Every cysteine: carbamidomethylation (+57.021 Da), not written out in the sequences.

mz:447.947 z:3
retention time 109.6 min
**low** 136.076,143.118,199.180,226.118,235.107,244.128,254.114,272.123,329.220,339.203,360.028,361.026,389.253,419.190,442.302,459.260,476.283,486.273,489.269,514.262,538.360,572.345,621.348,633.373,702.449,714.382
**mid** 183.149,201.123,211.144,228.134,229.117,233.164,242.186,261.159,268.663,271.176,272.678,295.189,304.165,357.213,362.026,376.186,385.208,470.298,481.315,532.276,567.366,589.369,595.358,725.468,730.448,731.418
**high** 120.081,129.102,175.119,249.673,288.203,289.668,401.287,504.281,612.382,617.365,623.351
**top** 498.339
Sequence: IKDIFINPLIR
Confidence in the match: 99%
PTMs: none; Theoretical neutral mass: 1340.8180 Da; Intensity explained: 69%; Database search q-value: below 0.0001; Protein match: Solute carrier family 22 member 22 (Slc22a22, Q8R0S9); Measured neutral mass: 1340.819 Da; Order not shown by the fragments: I1-K2
Peak annotations:
175.119  y1+
288.203  y2+
401.287  y3+
498.339  y4+
249.673  y4++
612.382  y5+
725.468  y6+
242.186  b2+
357.213  b3+
470.298  b4+
617.365  b5+
730.448  b6+
271.176  y2-NH3+
481.315  y4-NH3+
595.358  y5-NH3+
339.203  b3-H2O+
329.220  a3+
442.302  a4+
589.369  a5+
183.149  internal-PL-CO
201.123  internal-DI-CO
211.144  internal-PL
228.134  internal-IN
229.117  internal-DI
233.164  internal-IF-CO
244.128  internal-KD
261.159  internal-IF
376.186  internal-DIF
489.269  internal-DIFI
504.281  internal-KDIF
120.081  immonium F

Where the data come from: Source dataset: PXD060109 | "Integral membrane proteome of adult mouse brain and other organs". The sample derives from Mus musculus. The sample: genotype: wild type; material: kidney; extract: integral membrane fraction (carbonate-extracted); time: adult. Peptides were generated by digestion with trypsin.